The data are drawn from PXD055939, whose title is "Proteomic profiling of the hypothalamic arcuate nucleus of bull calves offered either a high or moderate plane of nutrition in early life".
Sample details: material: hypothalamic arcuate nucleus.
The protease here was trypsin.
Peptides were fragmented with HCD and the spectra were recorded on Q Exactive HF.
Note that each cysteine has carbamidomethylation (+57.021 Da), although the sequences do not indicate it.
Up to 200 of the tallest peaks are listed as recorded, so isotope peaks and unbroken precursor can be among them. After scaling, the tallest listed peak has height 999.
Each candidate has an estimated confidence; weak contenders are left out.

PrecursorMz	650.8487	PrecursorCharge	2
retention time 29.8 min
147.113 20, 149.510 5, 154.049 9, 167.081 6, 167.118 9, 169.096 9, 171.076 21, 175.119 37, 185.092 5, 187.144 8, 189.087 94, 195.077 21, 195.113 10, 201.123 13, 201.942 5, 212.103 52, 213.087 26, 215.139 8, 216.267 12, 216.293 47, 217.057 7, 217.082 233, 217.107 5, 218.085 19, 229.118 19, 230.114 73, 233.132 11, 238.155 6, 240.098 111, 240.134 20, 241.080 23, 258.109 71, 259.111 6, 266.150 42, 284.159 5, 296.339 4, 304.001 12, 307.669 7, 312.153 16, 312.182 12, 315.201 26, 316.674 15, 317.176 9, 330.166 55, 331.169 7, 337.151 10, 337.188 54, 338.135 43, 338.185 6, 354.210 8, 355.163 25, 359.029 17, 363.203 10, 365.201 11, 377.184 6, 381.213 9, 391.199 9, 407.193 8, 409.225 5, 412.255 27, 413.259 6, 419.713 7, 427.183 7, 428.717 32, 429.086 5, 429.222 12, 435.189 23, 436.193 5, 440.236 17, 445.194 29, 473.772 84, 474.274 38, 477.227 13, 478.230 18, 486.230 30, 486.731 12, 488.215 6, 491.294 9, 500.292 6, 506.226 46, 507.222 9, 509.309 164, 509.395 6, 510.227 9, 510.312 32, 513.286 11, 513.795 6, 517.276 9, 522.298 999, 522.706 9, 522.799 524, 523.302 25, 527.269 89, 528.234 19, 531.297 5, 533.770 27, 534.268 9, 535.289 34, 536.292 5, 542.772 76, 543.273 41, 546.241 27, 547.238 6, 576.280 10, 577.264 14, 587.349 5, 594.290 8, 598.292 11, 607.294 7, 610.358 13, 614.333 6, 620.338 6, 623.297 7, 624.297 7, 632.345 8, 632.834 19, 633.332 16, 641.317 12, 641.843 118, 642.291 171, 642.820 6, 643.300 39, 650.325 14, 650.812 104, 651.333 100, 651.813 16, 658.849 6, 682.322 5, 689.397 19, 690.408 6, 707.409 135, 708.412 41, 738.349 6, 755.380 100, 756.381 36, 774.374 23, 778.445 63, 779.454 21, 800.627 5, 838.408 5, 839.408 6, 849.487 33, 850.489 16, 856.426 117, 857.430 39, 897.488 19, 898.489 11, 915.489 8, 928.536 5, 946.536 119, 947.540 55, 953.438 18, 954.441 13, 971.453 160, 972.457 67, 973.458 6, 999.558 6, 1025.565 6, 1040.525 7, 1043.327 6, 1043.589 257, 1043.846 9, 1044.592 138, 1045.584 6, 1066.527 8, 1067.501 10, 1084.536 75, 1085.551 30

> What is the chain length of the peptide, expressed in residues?
It has 13 residues.

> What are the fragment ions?
y1+	147.11
int PP-CO	167.12
int PA	169.10
int PP	195.11
y2-NH3+	201.12
a2+	230.11
b2-H2O+	240.10
int PAA	240.13
b2-NH3+	241.08
b2+	258.11
b2+ M+1	259.11
int PPA	266.15
y3+	315.20
b3-H2O+	337.15
int PPAA	337.19
b3-NH3+	338.14
y7++	354.21
b3+	355.16
int PPPA	363.20
y8-NH3++	381.21
y4+	412.26
y4+ M+1	413.26
b4-NH3+	435.19
b4-NH3+ M+1	436.19
y10++	473.77
y10++ M+1	474.27
b5-NH3+	506.23
y5+	509.31
y5+ M+1	510.31
y11++	522.30
y11++ M+1	522.80
y11++ M+2	523.30
int PPAAPT	535.29
int PPAAPT M+1	536.29
b6-H2O+	576.28
b6-NH3+	577.26
b6+	594.29
y6+	610.36
parent-H2O++	641.84
y7-H2O+	689.40
y7+	707.41
y7+ M+1	708.41
b8-H2O+	774.37
y8+	778.45
y8+ M+1	779.45
y9+	849.49
y9+ M+1	850.49
y10+	946.54
y10+ M+1	947.54
y11+	1043.59
y11+ M+1	1044.59
b11-NH3+	1066.53

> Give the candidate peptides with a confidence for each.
{"QEPPAAPTPPPAK": "99%"}